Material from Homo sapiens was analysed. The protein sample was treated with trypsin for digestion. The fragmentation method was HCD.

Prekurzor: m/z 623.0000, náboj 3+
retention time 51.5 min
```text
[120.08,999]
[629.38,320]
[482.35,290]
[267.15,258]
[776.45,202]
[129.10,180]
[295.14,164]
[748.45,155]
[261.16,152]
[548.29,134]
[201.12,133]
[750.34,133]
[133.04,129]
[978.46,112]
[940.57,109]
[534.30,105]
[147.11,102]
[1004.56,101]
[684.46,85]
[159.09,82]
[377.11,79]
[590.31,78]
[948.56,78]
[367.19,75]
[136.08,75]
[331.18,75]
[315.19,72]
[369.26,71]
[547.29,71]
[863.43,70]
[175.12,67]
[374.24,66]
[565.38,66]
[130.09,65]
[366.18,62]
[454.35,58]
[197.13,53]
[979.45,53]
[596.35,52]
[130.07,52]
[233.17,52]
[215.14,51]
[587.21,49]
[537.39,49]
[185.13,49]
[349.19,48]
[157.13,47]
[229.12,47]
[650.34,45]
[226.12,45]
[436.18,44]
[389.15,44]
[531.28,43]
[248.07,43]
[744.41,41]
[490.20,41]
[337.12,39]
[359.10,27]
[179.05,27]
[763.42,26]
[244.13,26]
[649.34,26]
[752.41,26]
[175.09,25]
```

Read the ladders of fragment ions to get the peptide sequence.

Converting the precursor at m/z 623.0000 (3+) to neutral mass gives 1865.978 Da.

For the y series, read from the C-terminus and start from water plus a proton (19.018):
y1 147.11: +128.09 = K
y2 261.16: +114.05 = N
y3 374.24: +113.08 = L/I
y5 590.31: +216.07 = a mass that would fit D + T, or E + S
y6 750.34: +160.03 = C(+57.02)
y7 863.43: +113.09 = L/I
y8 978.46: +115.03 = D
Step from the final y ion to the whole peptide (MH+): 888.53 = a stretch of undetermined residues

Stepping through the b ions from the N-terminus, beginning from a proton (1.007):
b? 369.26: +368.25 = a stretch of undetermined residues
b? 482.35: +113.09 = L/I
b? 629.38: +147.03 = M(+15.99)
b? 776.45: +147.07 = F
b? 1004.56: +228.11 = a mass that would fit D + L/I, or E + V, or M + P

Across the two ladders, b 776.45 to the complement of y 978.46: 113.08 = L/I

Combined: (368.25 Da)LM[Oxidation]FLDLC[Carbamidomethyl](216.07 Da)LNK. These steps give only the mass of each gap. L stands for leucine or isoleucine, which have the same mass.

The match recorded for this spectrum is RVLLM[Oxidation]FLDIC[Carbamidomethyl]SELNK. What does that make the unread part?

368.25: RVL, 368.254 by calculation
216.07: SE, 216.075 by calculation
Whole peptide: calculated 1865.974 Da, measured 1865.978.

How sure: very high, 99%
Peak annotations:
120.08	b2-NH3++
129.10	y1-H2O
130.09	y1-NH3
133.04	imm C(cam)
147.11	y1
201.12	internal LD-CO
229.12	internal LD
233.17	b4-NH3++
244.13	y2-NH3
248.07	internal C[Carbamidomethyl]S
261.16	y2
315.19	b5++
359.10	internal C[Carbamidomethyl]SE-H2O
369.26	b3
374.24	y3
377.11	internal C[Carbamidomethyl]SE
389.15	internal DIC[Carbamidomethyl]
454.35	a4
482.35	b4
490.20	internal IC[Carbamidomethyl]SE
565.38	b5-CH4SO
590.31	y5
629.38	b5
748.45	a6
750.34	y6
776.45	b6
863.43	y7
940.57	b8-CH4SO
978.46	y8
1004.56	b8